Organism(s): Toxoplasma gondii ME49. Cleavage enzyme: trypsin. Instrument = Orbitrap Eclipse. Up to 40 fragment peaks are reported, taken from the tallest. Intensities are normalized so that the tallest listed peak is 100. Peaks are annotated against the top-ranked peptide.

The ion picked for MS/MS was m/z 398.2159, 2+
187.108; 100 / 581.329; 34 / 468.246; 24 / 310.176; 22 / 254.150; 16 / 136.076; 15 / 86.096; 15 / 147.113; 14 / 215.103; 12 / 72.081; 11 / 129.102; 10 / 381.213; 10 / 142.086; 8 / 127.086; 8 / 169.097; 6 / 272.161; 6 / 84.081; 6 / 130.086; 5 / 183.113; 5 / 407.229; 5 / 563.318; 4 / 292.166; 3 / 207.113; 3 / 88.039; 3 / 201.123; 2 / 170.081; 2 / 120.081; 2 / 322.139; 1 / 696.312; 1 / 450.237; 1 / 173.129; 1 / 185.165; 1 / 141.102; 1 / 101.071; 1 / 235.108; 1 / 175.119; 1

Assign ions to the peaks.
imm. V at 72.081, imm. K-NH3 at 84.081, imm. L/I at 86.096, a1 at 88.039, y1-H2O at 129.102, y1-NH3 at 130.086, imm. Y at 136.076, y1 at 147.113, LS-CO internal at 173.129, LS-H2O internal at 183.113, a2 at 187.108, LS internal at 201.123, AY-CO internal at 207.113, b2 at 215.103, AY internal at 235.108, LSA-H2O internal at 254.150, LSA internal at 272.161, y2-H2O at 292.166, y2 at 310.176, SAY internal at 322.139, y3 at 381.213, y4-H2O at 450.237, y4 at 468.246, y5-H2O at 563.318, y5 at 581.329

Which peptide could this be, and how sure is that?
DVLSAYK (prob. 99%)

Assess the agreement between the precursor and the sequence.
The calculated m/z equals 398.2160; accordingly, the error equals -0.2 ppm.

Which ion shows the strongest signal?
The ion a2 gives the peak at m/z 187.108; it corresponds to the first 2 residues (DV), charge 1+, minus CO.

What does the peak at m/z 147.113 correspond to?
Peak m/z 147.113 -> y1: the last residue (K), charge 1+.

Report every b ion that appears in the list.
b2.